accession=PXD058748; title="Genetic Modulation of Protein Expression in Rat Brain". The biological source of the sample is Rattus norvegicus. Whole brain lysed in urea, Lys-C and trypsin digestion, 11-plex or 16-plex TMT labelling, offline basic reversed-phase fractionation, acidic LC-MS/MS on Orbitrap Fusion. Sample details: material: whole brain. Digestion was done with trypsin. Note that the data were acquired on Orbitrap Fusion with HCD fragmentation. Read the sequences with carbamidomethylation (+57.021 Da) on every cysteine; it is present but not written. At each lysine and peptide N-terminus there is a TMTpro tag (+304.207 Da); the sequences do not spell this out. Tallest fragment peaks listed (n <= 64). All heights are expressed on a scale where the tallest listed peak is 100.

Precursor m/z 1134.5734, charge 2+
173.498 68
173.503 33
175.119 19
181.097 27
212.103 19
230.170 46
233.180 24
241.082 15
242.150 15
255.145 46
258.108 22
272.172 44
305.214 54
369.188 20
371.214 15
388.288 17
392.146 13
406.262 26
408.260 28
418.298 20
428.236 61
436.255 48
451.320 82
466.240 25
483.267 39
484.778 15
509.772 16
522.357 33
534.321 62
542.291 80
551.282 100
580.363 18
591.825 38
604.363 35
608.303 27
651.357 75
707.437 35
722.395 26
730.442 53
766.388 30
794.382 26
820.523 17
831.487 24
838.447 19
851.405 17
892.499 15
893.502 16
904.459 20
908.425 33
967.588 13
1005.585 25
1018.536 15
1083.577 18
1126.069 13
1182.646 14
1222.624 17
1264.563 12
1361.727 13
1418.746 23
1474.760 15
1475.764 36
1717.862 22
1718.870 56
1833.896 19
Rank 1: MDGWGGPEELGLAPAPNPR, probability 99%
Molecular formula: C94[13C]7H155N25[15N]2O30S
Calculated monoisotopic mass: 2267.1329 Da
Precursor error: -0.3 ppm
Bond coverage: 13 of 18
Neutral mass: 2267.132 Da
Order not fixed by the main ion series: P7-E9, G11-L12, P14-A15, P16-N17
Peak assignments: 175.119 (y1), 212.103 (int. GGP), 242.150 (int. GLA), 255.145 (y2-NH3), 272.172 (y2), 305.214 (tag ion), 369.188 (y3-NH3), 408.260 (a1), 436.255 (b1), 466.240 (y4-NH3), 483.267 (y4), 551.282 (b2), 608.303 (b3), 651.357 (y6), 722.395 (y7), 766.388 (a4), 794.382 (b4), 851.405 (b5), 892.499 (y9), 893.502 (y9 M+1), 908.425 (b6), 1005.585 (y10), 1126.069 (parent-NH3++), 1474.760 (y15), 1717.862 (y17)